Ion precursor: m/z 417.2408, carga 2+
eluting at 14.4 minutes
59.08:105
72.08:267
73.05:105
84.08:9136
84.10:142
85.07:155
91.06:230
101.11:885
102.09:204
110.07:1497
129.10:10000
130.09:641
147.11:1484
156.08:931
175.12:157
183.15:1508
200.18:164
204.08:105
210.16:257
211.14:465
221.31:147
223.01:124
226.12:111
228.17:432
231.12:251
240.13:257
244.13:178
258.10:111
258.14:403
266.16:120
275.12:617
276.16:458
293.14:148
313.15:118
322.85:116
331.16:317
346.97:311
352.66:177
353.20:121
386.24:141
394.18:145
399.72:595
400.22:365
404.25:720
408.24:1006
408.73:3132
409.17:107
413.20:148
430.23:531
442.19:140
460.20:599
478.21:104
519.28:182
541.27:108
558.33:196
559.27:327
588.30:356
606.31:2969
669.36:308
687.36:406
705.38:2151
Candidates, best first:
1) KVSDKEK, 99%
Formula: C35H64N10O13; Theoretical neutral mass: 832.4654 Da; Error: +1.9 ppm; Explained intensity: 80%; Backbone bonds with an ion: 6 of 6; Order not fixed by the main ion series: none
Interpreted peaks: 129.10 = y1-H2O; 84.08 = imm K-NH3; 408.73 = precursor-NH3²⁺; 606.31 = y5; 705.38 = y6; 147.11 = y1; 408.24 = precursor-H2O²⁺; 101.11 = a1; 404.25 = y3; 130.09 = y1-NH3; 460.20 = int SDKE; 430.23 = b4; 211.14 = b2-NH3; 276.16 = y2; 228.17 = b2; 687.36 = b6; 258.14 = y2-H2O; 588.30 = y5-H2O; 331.16 = int SDK; 669.36 = b6-H2O; 72.08 = imm V; 210.16 = b2-H2O; 558.33 = b5; 519.28 = y4; 200.18 = a2; 413.20 = b4-NH3; 386.24 = y3-H2O; 353.20 = y6²⁺; 313.15 = int SDK-H2O

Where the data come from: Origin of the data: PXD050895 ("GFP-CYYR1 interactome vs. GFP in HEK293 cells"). The sample was obtained from Homo sapiens. Sample conditions: strain: HEK293; material: cell lysate; extract: GFP-Trap affinity pull-down. The digest was prepared with trypsin. Note that the data were acquired on Q Exactive HF-X with HCD fragmentation.